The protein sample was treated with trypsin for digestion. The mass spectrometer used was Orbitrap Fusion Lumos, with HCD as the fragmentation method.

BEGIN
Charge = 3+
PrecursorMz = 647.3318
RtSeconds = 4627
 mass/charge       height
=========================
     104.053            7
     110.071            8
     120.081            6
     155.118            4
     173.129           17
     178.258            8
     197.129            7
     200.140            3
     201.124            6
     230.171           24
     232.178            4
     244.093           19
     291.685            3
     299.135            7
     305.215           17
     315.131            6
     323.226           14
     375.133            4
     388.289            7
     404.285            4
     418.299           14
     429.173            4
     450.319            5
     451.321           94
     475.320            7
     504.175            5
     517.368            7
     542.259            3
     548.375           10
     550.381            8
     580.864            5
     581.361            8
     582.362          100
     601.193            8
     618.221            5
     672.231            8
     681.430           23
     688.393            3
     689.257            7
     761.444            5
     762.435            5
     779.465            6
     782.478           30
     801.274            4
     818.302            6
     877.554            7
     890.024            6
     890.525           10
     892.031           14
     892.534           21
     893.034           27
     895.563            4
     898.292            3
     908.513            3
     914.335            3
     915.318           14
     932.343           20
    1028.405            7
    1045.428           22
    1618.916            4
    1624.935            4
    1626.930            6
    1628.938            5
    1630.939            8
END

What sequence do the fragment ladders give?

The precursor sits at m/z 647.3318 with charge 3+, so the neutral mass is 1938.974 Da.

In the y series, reading runs from the C-terminus and begins at water plus a proton (19.018):
y1 451.321: +432.303 = K(+304.21)
y2 582.362: +131.041 = M
y3 681.430: +99.068 = V
y4 782.478: +101.048 = T
y5 895.563: +113.085 = L/I
Beyond the last y ion, up to the whole peptide (MH+): 1044.42 = a stretch that the mass alone does not identify

The b-ion series, read from the N-terminus, with a start of 1.007 (one proton):
b? 244.093: +243.086 = a gap consistent with D + Q, or E + N, or G + W
b? 375.133: +131.040 = M
b? 504.175: +129.042 = E
b? 618.221: +114.046 = N
b? 689.257: +71.036 = A
b? 818.302: +129.045 = E
b? 932.343: +114.041 = N
b? 1045.428: +113.085 = L/I

Result: [243.086]MENAENLLTVMK(tmtpro), incomplete where a mass is shown. Leu and Ile weigh the same, so both are written L.

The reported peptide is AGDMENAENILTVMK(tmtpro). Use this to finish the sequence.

243.086: AGD, 243.086 by calculation
Calculated mass 1938.972 Da; observed 1938.974 Da.

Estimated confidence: 0.99
Fragment matches: immonium M 104.05, internal TV-CO 173.13, internal TV 201.12, b3 244.09, y2++ 291.69, intact tag 305.22, internal ENA 315.13, b4 375.13, internal NAEN 429.17, y1 451.32, b5 504.18, y2 582.36, b6-NH3 601.19, b6 618.22, b7-NH3 672.23, y3 681.43, b7 689.26, y4 782.48, b8-NH3 801.27, b8 818.30, y5-H2O 877.55, y5 895.56, b9-H2O 914.34, b9-NH3 915.32, b9 932.34, b10-NH3 1028.41, b10 1045.43